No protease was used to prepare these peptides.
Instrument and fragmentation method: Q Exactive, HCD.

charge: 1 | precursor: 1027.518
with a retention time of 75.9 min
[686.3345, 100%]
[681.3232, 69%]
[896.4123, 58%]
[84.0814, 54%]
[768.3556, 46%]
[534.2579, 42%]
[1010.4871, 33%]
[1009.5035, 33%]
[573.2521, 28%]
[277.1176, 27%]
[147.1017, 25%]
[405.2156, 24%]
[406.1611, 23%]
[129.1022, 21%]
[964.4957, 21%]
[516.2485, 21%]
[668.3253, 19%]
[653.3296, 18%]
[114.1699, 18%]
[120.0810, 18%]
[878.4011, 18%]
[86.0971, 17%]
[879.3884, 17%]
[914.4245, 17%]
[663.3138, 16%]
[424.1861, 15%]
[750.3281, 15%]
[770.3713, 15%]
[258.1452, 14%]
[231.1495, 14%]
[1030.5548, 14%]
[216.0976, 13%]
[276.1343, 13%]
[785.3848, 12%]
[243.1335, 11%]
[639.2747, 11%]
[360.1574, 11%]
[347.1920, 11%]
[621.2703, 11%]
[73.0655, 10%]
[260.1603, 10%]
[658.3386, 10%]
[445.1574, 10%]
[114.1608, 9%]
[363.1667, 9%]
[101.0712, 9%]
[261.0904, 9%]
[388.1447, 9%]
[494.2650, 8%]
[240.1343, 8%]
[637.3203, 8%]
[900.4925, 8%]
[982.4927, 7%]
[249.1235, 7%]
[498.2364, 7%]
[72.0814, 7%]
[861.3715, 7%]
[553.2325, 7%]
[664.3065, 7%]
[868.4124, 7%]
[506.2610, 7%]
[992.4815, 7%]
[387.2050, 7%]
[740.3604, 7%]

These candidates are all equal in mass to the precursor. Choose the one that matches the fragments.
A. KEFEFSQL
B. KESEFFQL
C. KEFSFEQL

Selected: A, KEFEFSQL.

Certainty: fairly high
Fragment annotation: 84.08 is imm. K-NH3; 86.10 is imm. L/I; 101.07 is imm. Q; 120.08 is imm. F; 216.10 is int. SQ; 249.12 is int. EF-CO; 258.15 is b2+; 260.16 is y2+; 277.12 is int. EF; 347.19 is y3+; 363.17 is int. FSQ; 405.22 is b3+; 406.16 is int. EFE; 424.19 is int. FEF; 494.27 is y4+; 506.26 is a4+; 516.25 is b4-H2O+; 534.26 is b4+; 553.23 is int. EFEF; 653.33 is a5+; 663.31 is b5-H2O+; 681.32 is b5+; 740.36 is a6+; 768.36 is b6+; 770.37 is y6+; 878.40 is b7-H2O+; 879.39 is b7-NH3+; 896.41 is b7+; 1009.50 is precursor-H2O+; 1010.49 is precursor-NH3+